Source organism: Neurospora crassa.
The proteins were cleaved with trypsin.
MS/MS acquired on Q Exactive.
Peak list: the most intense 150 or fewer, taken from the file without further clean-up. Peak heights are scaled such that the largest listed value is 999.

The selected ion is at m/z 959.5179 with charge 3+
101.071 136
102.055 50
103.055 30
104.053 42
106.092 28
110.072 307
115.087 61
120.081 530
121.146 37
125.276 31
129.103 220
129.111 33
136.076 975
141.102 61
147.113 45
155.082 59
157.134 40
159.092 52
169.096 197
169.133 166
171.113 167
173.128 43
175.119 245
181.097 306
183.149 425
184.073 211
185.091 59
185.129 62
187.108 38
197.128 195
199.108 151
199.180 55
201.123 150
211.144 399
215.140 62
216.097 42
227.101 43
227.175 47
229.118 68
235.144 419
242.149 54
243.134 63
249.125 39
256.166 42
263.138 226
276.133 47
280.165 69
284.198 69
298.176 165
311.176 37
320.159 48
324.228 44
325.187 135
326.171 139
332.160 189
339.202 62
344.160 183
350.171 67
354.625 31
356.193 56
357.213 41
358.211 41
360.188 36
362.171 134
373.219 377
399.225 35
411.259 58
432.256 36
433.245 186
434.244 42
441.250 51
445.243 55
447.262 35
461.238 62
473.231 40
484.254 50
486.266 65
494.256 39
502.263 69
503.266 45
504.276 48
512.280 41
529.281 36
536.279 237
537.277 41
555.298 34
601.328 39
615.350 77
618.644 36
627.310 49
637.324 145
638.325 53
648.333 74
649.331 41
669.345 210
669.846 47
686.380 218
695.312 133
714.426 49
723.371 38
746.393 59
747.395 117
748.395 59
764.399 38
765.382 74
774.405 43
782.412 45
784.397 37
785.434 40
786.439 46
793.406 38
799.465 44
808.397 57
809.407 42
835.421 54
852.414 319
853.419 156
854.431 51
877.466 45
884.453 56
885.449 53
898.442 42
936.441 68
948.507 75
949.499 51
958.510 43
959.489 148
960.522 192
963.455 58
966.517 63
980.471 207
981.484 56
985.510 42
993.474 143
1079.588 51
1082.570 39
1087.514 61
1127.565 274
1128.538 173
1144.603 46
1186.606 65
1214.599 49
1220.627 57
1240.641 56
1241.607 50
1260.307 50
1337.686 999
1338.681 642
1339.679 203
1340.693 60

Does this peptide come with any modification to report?
No, there is none to report.

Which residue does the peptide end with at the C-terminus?
The residue is arginine (R).

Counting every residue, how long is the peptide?
The peptide has 25 residues.

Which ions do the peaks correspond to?
y(1) = 175.119, y(3) = 373.219, y(4) = 536.279, y(5) = 637.324, y(6) = 765.382, y(7) = 852.414, y(8) = 980.471, y(9) = 1127.565, y(10) = 1240.641, y(11) = 1337.686, y(11)²⁺ = 669.345, b(2) = 263.138, b(3) = 350.171, b(7) = 782.412, b(9) = 966.517, y(3)-NH3 = 356.193, y(8)-NH3 = 963.455, b(3)-H2O = 332.160, b(4)-H2O = 445.243, b(7)-H2O = 764.399, b(8)-H2O = 877.466, b(9)-H2O = 948.507, a(2) = 235.144, int AL-CO = 157.134, int VS-H2O = 169.096, int VP-CO = 169.133, int PT-CO = 171.113, int SI-CO = 173.128, int PT-H2O = 181.097, int LP-CO = 183.149, int AL = 185.129, int VS = 187.108, int VP = 197.128, int PT = 199.108, int SI = 201.123, int LP = 211.144, int QS = 216.097, int FT = 249.125, int ALA = 256.166, int FQ = 276.133, int FTA = 320.159, int PTY-H2O = 344.160, int TALA = 357.213, int PLF = 358.211, int PTY = 362.171, int IFTA = 433.245, int VSIF = 447.262, int PTYV = 461.238, imm. Q = 101.071, imm. F = 120.081, imm. Y = 136.076, int IFTA+i = 434.244, y(5)+i = 638.325, y(11)²⁺+i = 669.846, y(7)+i = 853.419, y(11)+i = 1338.681, y(11)+2i = 1339.679, y(11)+3i = 1340.693

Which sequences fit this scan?
1) YVSIFTALALPTYVPLFQSQTYPTR (confidence 98%)

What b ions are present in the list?
b2, b3, b7 and b9.

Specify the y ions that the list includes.
y1, y3, y4, y5, y6, y7, y8, y9, y10 and y11.